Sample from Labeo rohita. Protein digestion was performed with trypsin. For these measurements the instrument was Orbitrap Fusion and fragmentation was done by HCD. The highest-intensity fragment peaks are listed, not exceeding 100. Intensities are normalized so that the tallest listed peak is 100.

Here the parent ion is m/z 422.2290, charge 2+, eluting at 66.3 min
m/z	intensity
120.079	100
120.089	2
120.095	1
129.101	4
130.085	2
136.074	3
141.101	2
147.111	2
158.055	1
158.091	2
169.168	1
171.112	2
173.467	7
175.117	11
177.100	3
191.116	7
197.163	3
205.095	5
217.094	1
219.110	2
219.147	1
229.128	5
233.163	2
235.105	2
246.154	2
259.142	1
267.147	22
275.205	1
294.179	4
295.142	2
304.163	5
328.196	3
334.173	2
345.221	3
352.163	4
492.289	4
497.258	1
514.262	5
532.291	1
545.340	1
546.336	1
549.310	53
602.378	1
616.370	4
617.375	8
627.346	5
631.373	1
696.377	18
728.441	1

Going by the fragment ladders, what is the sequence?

The precursor at m/z 422.2290, charge 2+, has a neutral mass of 842.443 Da.

For the y series, read from the C-terminus and start from water plus a proton (19.018):
y1 175.117: +156.099 = R
y2 246.154: +71.037 = A
y3 345.221: +99.067 = V
y4 492.289: +147.068 = F
y5 549.310: +57.021 = G
y6 696.377: +147.067 = F
The whole peptide (MH+) lies 147.07 above the last y ion, matching F

b ions: N-terminus first, starting mass one proton (1.007):
b2 295.142: +294.135 = maybe F + F
b3 352.163: +57.021 = G

The spectrum is assigned to FFGFVAR, calculated mass 842.444 Da.

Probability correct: 99%
Peak labels: 175.12 -> y1, 246.15 -> y2, 345.22 -> y3, 492.29 -> y4, 549.31 -> y5, 696.38 -> y6, 295.14 -> b2, 352.16 -> b3, 158.09 -> y1-NH3, 229.13 -> y2-NH3, 328.20 -> y3-NH3, 267.15 -> a2, 171.11 -> int. VA, 177.10 -> int. FG-CO, 205.10 -> int. FG, 304.16 -> int. GFV, 120.08 -> Imm-F